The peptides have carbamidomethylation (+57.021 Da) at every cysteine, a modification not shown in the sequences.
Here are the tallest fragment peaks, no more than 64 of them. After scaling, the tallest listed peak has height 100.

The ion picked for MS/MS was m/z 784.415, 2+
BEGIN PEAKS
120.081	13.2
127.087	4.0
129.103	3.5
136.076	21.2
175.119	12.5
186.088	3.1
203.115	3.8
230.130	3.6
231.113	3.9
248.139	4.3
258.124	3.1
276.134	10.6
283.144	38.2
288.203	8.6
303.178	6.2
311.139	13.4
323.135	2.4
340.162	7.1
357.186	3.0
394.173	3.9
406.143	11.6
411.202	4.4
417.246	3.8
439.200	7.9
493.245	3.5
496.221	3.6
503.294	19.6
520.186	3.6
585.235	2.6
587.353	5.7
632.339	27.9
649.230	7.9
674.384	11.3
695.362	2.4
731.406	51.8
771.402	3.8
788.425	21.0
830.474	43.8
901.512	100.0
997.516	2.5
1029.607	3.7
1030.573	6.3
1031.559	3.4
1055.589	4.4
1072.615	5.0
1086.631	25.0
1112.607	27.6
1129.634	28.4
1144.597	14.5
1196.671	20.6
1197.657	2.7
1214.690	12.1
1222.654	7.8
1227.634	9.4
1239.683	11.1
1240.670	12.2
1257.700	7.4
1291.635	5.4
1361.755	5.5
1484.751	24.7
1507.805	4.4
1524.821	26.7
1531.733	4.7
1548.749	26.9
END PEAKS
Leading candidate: YFQGK[Carbamyl]AVVESIQR (0.90)
Formula: C70H110N20O21
Calculated mass: 1566.8154 Da
Matched intensity: 59%
Bonds covered: 10 of 12
Protein: Small ribosomal subunit protein uS8 (rpsH, A0A267W860)
Residues: 65-77
Taxon: Enterobacter cloacae
Assignments: 901.512 y8; 731.406 y6; 830.474 y7; 283.144 a2; 1129.634 y10; 632.339 y5; 1112.607 y10-17; 136.076 imm Y; 503.294 y4; 311.139 b2; 120.081 imm F; 175.119 y1; 1240.670 y11-17; 1239.683 y11-18; 276.134 int FQ; 439.200 b3; 1257.700 y11; 303.178 y2; 1072.615 y9; 1055.589 y9-17; 411.202 a3; 248.139 int FQ-28; 496.221 b4; 186.088 int QG

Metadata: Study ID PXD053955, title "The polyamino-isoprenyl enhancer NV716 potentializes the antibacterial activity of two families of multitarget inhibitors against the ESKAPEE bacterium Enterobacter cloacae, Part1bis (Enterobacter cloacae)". The sample is from Enterobacter cloacae. Sample conditions: strain: ATCC 23355; material: cell lysate; extract: streptavidin enrichment of click-labelled proteins. Peptides were generated by digestion with trypsin. Acquisition instrument: Q Exactive Plus. Peaks come from MaxQuant's processed lists, in which most multiply charged fragments are given as 1+.